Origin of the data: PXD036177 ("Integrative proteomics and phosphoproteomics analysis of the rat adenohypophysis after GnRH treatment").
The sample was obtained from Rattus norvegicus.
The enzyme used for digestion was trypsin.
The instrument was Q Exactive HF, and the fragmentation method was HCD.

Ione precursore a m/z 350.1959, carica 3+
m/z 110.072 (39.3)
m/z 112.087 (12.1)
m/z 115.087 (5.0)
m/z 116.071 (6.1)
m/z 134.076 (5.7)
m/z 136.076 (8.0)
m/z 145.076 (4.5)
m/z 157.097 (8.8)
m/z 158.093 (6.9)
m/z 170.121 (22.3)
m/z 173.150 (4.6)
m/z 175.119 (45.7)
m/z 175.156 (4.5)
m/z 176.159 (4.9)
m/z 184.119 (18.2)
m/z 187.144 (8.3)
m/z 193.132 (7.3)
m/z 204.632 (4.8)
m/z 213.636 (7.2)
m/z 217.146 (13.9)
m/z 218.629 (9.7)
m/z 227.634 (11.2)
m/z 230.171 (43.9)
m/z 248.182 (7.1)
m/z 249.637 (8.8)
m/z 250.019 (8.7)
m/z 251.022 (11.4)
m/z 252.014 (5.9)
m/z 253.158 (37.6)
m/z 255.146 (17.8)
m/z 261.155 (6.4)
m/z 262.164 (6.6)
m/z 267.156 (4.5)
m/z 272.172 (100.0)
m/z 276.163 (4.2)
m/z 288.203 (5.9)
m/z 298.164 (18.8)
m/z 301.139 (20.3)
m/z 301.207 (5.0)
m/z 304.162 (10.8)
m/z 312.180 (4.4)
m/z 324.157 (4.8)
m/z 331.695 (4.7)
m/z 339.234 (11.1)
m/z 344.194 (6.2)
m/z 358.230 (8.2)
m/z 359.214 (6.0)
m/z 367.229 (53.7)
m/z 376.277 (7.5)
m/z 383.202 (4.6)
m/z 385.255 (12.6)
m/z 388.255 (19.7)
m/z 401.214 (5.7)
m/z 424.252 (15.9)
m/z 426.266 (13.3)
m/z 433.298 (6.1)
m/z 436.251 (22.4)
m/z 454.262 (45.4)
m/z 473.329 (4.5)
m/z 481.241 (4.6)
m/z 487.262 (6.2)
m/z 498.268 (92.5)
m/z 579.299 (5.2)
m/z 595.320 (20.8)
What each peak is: 175.119 y1, 272.172 y2, 401.214 y3, 498.268 y4, 249.637 y4(2+), 595.320 y5, 298.164 y5(2+), 367.229 b1, 184.119 b1(2+), 454.262 b2, 227.634 b2(2+), 276.163 b3(2+), 158.093 y1-NH3, 255.146 y2-NH3, 383.202 y3-H2O, 481.241 y4-NH3, 436.251 b2-H2O, 218.629 b2-H2O(2+), 267.156 b3-H2O(2+), 339.234 a1, 426.266 a2, 344.194 precursor-H2O(3+), 324.157 int PPE, 110.072 imm H, 112.087 imm R-NH3, 230.171 whole tag
Putative peptide: [+229.1629]-HSPPEPR
Assignment confidence: near certain, 99%
PTMs: a TMT 6/10/11-plex tag on the N-terminus; Monoisotopic mass: 1047.5664 Da; Mass error: -0.5 ppm; Order not fixed by the main ion series: none